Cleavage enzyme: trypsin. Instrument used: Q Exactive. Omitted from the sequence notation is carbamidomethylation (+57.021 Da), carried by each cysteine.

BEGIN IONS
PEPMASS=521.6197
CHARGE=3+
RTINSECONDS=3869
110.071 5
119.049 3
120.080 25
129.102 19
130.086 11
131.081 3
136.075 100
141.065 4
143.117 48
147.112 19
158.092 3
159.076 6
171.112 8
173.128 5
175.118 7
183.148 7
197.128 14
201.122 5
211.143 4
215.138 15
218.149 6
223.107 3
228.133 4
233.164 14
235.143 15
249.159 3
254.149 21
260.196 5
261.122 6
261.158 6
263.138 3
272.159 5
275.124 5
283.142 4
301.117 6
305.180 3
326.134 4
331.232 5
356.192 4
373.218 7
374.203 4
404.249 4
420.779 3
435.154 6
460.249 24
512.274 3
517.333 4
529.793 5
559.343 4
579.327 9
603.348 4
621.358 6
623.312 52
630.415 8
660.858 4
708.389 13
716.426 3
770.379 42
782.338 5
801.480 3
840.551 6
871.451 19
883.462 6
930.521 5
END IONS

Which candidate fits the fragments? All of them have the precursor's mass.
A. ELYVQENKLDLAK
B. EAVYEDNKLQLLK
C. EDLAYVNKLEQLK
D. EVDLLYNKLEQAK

(A)
Looking at matched b and y ions, we get 9 for A, 2 for B, 3 for C and 3 for D.

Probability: 99%
Annotation:
imm. Y	136.075
y1-H2O	129.102
y1	147.112
a2	215.138
y12-H2O++	708.389
y1-NH3	130.086
y10++	579.327
y2	218.149
y8	930.521
y3	331.232
y2-NH3	201.122
y9++	529.793
y11++	660.858
y5	559.343
y7	801.480
Likely co-fragmented peptide: ASLFYSPTR, 2+, precursor 521.27. Ions: b2 159.076, y1 175.118, b3 272.159, y3 373.218, y4 460.249, y5 623.312, y6 770.379, y7 883.462